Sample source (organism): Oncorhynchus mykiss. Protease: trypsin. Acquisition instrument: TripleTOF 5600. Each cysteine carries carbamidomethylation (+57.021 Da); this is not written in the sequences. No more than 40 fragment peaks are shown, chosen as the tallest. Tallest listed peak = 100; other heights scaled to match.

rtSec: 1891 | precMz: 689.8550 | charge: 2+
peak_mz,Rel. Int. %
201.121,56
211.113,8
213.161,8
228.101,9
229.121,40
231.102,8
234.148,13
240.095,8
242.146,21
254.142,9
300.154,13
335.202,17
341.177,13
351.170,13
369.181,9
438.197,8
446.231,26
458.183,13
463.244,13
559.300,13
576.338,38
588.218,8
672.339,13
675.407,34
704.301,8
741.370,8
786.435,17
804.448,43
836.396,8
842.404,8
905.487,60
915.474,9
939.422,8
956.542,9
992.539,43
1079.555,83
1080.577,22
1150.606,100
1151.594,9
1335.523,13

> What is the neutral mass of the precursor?
By the relation M = (m/z − 1.00728) × 2, M is 1377.695 Da.

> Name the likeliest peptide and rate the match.
EVASSTEVLQTSK, 99%

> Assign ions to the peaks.
ion	m/z
y2	234.148
y4	463.244
y5	576.338
y6	675.407
y7	804.448
y8	905.487
y9	992.539
y10	1079.555
y11	1150.606
b2	229.121
b3	300.154
b7	704.301
y4-NH3	446.231
y5-NH3	559.300
y7-H2O	786.435
b4-H2O	369.181
a2	201.121
int. VL	213.161

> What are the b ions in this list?
b2, b3 and b7.

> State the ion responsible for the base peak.
The signal at m/z 1150.606 is annotated y11: the last 11 residues (ASSTEVLQTSK), charge 1+.